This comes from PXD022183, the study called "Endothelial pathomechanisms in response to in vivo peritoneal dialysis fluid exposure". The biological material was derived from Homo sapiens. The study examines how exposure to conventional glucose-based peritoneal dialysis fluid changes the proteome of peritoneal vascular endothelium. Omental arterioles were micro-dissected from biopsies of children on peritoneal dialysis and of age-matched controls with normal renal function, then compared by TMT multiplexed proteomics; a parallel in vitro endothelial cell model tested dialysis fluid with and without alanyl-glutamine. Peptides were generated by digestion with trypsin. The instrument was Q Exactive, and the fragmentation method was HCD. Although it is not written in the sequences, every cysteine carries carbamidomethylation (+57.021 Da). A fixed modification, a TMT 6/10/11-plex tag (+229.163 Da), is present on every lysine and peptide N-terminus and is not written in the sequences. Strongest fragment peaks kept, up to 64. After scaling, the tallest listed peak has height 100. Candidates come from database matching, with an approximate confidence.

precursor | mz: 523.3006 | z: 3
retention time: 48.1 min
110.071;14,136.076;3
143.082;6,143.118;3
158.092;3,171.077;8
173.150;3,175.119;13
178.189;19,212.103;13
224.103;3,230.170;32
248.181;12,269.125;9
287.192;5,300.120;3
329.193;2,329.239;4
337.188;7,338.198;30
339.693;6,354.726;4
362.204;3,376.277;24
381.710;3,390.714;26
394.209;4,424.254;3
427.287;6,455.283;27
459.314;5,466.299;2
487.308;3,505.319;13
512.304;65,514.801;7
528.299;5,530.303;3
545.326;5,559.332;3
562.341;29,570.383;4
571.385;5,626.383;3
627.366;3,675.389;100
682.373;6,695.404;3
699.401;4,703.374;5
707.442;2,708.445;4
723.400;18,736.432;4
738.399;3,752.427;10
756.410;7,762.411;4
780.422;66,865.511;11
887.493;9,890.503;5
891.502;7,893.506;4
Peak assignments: y1 +K (376.277); y2 +E (505.319); y3 +G (562.341); y4 +P[+15.9949] (675.389); y4²⁺ (338.198); b1 +G (287.192); b3 +PA (455.283); b4 +G (512.304); b6 +PN (723.400); b7 +G (780.422); b8 +I (893.506); y2-H2O (487.308); y4-H2O²⁺ (329.193); b7-H2O (762.411); a3 (427.287); a6 (695.404); a7 (752.427); a8 (865.511); int P[+15.9949]G-CO (143.082); int P[+15.9949]G (171.077); int PN (212.103); int GPN (269.125); int P[+15.9949]GE (300.120); intact tag (230.170)
Best match: GPAGPNGIP[+15.9949]GEK
Conf.: 0.90
Bonds covered: 9 of 11
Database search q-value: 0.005
Taxon: Homo sapiens
Measured neutral mass: 1566.880 Da